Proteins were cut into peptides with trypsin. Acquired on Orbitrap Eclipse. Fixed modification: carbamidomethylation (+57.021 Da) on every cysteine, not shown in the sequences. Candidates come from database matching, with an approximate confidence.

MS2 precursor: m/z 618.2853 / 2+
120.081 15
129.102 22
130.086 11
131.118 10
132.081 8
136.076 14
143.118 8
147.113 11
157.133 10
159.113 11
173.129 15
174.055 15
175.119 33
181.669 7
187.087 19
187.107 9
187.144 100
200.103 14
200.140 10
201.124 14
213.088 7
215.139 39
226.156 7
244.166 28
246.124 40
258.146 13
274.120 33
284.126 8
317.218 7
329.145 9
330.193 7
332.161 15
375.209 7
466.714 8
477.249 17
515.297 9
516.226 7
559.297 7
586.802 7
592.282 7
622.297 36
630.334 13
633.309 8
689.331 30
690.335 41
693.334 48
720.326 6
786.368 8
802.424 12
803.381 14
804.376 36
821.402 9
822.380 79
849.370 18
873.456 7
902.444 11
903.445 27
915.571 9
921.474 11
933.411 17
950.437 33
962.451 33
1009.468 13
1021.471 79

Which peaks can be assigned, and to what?
y1 147.113; y2 244.166; y3 375.209; y6 720.326; y7 849.370; y8 962.451; b2 274.120; y1-H2O 129.102; y1-NH3 130.086; y2-H2O 226.156; a2 246.124

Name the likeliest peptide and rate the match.
SWLEETDMPK, probability 0.99